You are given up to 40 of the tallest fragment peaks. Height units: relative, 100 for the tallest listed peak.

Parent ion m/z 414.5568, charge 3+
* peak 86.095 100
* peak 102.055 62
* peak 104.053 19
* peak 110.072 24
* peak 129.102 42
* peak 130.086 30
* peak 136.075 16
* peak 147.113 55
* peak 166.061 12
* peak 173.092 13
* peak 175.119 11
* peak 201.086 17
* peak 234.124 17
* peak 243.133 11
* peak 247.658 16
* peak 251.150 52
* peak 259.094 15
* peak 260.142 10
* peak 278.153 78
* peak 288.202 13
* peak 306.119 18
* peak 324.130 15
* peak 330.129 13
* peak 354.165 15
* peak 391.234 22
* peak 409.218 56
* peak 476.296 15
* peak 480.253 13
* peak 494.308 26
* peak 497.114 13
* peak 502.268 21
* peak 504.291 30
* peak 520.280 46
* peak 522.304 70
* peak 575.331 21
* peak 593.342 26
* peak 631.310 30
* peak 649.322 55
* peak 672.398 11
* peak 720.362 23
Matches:
- IHTGLAEEIMK	0.99
Mods: none | Bond coverage: 8 of 10 | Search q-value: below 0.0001 | From protein: Uncharacterized protein (SMACR_04617, A0A8S9A4F5) | Taxon: Sordaria macrospora | Precursor neutral mass: 1240.649 Da | Residues whose order the peaks leave open: I1-H2, T3-G4
Annotation: 86.095 [imm(L/I)], 278.153 [y2], 522.304 [b5], 102.055 [imm(E)], 409.218 [b4], 649.322 [y5], 147.113 [y1], 251.150 [b2], 520.280 [y4], 129.102 [y1-H2O], 631.310 [y5-H2O], 504.291 [b5-H2O], 130.086 [y1-NH3], 494.308 [a5], 593.342 [b6], 110.072 [imm(H)], 720.362 [y6], 391.234 [y3], 575.331 [b6-H2O], 502.268 [y4-H2O], 104.053 [imm(M)], 201.086 [int AE], 259.094 [int EE], 330.129 [int AEE], 173.092 [int AE-CO], 243.133 [int EI], 260.142 [y2-H2O]

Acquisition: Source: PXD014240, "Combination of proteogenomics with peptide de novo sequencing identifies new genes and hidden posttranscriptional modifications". The specimen is from Sordaria macrospora. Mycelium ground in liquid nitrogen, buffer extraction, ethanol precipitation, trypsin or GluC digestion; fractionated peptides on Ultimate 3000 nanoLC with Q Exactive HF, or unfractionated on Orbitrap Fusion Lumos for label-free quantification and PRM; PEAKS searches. The sample: strain: R19027 (wild type); genotype: wild type; genome: PRJNA391581; material: mycelium; time: 7 days; medium: BMM liquid medium; method: trypsin digestion, pH 8. The peptides come from proteins digested with trypsin.